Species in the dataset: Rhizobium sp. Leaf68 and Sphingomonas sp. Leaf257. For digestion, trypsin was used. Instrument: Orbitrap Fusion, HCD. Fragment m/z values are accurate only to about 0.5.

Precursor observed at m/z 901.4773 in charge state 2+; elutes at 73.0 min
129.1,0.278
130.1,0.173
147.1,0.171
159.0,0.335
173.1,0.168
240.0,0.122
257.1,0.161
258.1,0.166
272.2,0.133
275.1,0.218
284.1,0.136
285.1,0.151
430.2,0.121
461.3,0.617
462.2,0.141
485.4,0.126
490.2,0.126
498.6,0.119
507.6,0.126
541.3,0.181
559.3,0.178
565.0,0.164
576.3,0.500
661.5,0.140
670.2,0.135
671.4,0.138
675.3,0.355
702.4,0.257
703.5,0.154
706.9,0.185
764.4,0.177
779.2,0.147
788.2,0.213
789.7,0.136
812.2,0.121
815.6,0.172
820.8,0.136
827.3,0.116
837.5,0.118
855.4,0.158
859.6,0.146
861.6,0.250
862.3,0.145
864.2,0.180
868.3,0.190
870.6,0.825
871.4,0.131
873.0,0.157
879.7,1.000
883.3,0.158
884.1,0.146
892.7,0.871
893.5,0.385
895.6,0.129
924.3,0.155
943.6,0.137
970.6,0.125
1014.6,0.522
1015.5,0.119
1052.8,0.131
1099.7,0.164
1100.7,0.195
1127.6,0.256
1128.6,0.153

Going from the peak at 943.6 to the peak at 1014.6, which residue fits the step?
That is a gap of 71.0, so it matches alanine (A) (residue mass 71.0).

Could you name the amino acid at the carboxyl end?
Residue: lysine (K).

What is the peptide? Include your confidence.
TVTREDIQAIVDWQK
Match confidence: 0.99
Alternatives: none

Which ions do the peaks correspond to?
892.7 (precursor-H2O 2+); 461.3 (y3); 1014.6 (b9); 576.3 (y4); 675.3 (y5); 159.0 (immonium W); 129.1 (y1-H2O); 702.4 (b6); 1127.6 (b10); 275.1 (y2); 1100.7 (y9); 559.3 (a5); 147.1 (y1); 173.1 (a2); 1099.7 (a10); 257.1 (y2-H2O); 703.5 (b6 isotope); 1128.6 (b10 isotope); 859.6 (y7); 462.2 (y3 isotope); 943.6 (b8); 284.1 (b3-H2O); 1015.5 (b9 isotope)